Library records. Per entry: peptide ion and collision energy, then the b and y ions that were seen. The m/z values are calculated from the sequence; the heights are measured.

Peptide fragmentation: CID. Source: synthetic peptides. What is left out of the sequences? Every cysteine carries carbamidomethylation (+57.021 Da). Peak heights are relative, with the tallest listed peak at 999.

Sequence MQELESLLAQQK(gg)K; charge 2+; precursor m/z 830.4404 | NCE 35
* 260.106[50] "b_2"
* 389.149[300] "b_3"
* 415.248[30] "y_6++"
* 471.790[10] "y_7++"
* 502.233[90] "b_4"
* 515.306[10] "y_8++"
* 517.309[180] "y_3"
* 579.828[10] "y_9++"
* 631.276[120] "b_5"
* 636.370[30] "y_10++"
* 645.368[350] "y_4"
* 700.891[250] "y_11++"
* 716.405[999] "y_5"
* 718.308[110] "b_6"
* 757.388[70] "b_12++"
* 764.920[130] "y_12++"
* 942.573[190] "y_7"
* 944.476[150] "b_8"
* 1015.513[140] "b_9"
* 1029.605[529] "y_8"
* 1143.571[70] "b_10"
* 1158.648[340] "y_9"
* 1271.630[200] "b_11"
* 1400.774[140] "y_11"
* 1513.768[90] "b_12"

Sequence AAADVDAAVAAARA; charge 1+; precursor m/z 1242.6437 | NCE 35
* 459.267[10] "y_5"
* 543.241[10] "b_6"
* 614.278[30] "b_7"
* 629.373[150] "y_7"
* 685.315[40] "b_8"
* 700.410[999] "y_8"
* 784.384[50] "b_9"
* 815.437[50] "y_9"
* 855.421[30] "b_10"
* 914.505[989] "y_10"
* 926.458[20] "b_11"
* 997.495[20] "b_12"
* 1029.532[60] "y_11"
* 1100.569[40] "y_12"
* 1153.596[210] "b_13"
* 1171.607[390] "y_13"

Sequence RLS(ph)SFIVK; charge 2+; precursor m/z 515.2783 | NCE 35
* 147.113[60] "y_1"
* 246.181[370] "y_2"
* 253.670[10] "y_4++"
* 270.192[260] "b_2"
* 297.186[30] "y_5++"
* 359.265[190] "y_3"
* 380.686[30] "y_6++"
* 437.191[140] "b_3"
* 442.225[80] "b_7++"
* 506.334[999] "y_4"
* 524.223[20] "b_4"
* 593.366[490] "y_5"
* 671.291[230] "b_5"
* 760.364[190] "y_6"
* 784.375[649] "b_6"
* 873.448[30] "y_7"
* 883.444[729] "b_7"

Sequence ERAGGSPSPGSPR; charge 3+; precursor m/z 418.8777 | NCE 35
* 257.143[999] "y_5++"
* 272.172[16] "y_2"
* 328.162[62] "b_7++"
* 349.185[219] "y_7++"
* 359.204[31] "y_3"
* 371.678[562] "b_8++"
* 392.701[31] "y_8++"
* 448.715[16] "b_10++"
* 471.231[16] "b_5"
* 513.278[484] "y_5"
* 540.757[47] "b_12++"
* 558.263[140] "b_6"
* 600.310[31] "y_6"
* 742.348[328] "b_8"

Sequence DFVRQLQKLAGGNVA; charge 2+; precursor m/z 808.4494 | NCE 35
* 263.103[30] "b_2"
* 417.209[10] "y_5"
* 488.246[80] "y_6"
* 518.272[110] "b_4"
* 549.817[10] "y_11++"
* 564.830[40] "b_9++"
* 600.348[110] "b_10++"
* 601.330[120] "y_7"
* 627.867[60] "y_12++"
* 628.859[50] "b_11++"
* 646.331[90] "b_5"
* 657.370[50] "b_12++"
* 677.402[100] "y_13++"
* 714.391[380] "b_13++"
* 729.425[210] "y_8"
* 750.936[849] "y_14++"
* 759.415[300] "b_6"
* 763.926[999] "b_14++"
* 857.484[50] "y_9"
* 887.473[579] "b_7"
* 970.568[40] "y_10"
* 1015.568[310] "b_8"
* 1098.627[10] "y_11"
* 1128.652[340] "b_9"
* 1199.690[240] "b_10"
* 1254.728[20] "y_12"
* 1256.711[30] "b_11"
* 1313.732[20] "b_12"